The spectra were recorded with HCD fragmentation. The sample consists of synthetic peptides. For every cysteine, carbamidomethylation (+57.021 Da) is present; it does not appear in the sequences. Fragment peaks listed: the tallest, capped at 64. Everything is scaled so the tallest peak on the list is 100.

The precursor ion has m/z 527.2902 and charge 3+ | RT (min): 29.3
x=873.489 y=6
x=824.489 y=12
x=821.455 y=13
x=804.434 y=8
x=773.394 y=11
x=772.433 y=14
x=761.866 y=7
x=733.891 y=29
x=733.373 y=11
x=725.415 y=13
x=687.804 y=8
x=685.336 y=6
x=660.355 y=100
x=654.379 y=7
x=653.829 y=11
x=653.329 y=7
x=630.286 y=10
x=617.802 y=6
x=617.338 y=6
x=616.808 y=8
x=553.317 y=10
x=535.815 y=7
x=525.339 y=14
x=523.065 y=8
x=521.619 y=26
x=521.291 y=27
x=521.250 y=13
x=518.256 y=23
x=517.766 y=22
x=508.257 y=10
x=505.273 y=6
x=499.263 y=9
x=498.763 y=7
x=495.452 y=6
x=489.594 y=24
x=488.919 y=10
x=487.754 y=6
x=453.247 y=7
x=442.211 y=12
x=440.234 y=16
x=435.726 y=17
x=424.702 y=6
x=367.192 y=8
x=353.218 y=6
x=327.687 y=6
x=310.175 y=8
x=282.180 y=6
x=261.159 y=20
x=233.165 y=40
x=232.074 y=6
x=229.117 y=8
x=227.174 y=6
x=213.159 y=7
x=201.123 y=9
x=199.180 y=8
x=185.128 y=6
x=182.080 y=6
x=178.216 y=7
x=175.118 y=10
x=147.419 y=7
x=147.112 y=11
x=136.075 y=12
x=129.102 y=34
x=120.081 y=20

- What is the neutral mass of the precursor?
  The value is 1578.849 Da, the product of (m/z − 1.00728) and 3.

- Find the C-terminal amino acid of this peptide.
  Arginine (R)

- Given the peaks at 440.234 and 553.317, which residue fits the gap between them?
  It works out to 113.083, which fits leucine or isoleucine (L/I) (residue mass 113.084).

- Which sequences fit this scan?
  LFSYKSSLTIHQR (prob. 99%)

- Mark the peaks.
  120.081,imm. F
136.075,imm. Y
175.118,y1
233.165,a2
261.159,b2
327.687,y5^2+
440.234,y3
489.594,y12^3+
505.273,b9-H2O^2+
521.291,parent-H2O^3+
521.619,parent-NH3^3+
553.317,y4
660.355,y11^2+
733.891,y12^2+